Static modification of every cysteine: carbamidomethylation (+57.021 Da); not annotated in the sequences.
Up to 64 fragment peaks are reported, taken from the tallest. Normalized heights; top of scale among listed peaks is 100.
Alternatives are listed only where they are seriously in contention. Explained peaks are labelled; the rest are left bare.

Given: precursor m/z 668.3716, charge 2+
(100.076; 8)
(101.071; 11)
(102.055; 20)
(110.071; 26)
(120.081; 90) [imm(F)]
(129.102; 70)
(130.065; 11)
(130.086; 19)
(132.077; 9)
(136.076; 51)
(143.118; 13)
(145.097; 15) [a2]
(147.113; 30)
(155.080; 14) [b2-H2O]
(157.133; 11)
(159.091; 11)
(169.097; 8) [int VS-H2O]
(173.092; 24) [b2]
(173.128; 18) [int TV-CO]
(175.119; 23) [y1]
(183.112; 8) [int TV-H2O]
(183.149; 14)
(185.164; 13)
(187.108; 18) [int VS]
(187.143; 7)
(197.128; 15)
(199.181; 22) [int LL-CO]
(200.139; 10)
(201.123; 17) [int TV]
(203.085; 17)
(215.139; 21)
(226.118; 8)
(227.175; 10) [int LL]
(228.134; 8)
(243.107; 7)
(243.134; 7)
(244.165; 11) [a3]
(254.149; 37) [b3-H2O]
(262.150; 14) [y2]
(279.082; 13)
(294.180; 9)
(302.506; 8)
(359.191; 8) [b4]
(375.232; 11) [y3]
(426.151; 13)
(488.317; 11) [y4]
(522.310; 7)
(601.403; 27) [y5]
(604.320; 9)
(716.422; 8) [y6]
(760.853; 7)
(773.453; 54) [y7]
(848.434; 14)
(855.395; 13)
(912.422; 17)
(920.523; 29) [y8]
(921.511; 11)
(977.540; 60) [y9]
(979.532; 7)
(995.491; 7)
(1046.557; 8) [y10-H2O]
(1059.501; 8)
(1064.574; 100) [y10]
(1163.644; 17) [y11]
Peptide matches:
1. ATVSGFGDLLISR	90%
PTMs: none
Molecular formula: C59H98N16O19
Theoretical neutral mass: 1334.7194 Da
Intensity explained: 54%
Bond coverage: 11 of 12
Observed mass: 1334.729 Da

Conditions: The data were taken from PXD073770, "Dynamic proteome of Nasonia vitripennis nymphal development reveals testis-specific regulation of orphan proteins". Organism: Nasonia vitripennis. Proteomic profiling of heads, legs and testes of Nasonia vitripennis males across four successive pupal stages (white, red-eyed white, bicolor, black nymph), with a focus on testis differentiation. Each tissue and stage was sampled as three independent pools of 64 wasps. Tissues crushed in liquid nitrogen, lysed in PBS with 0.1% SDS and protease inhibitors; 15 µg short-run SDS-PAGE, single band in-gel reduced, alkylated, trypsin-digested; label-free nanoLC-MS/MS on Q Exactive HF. Digestion: trypsin. The data come from Q Exactive HF.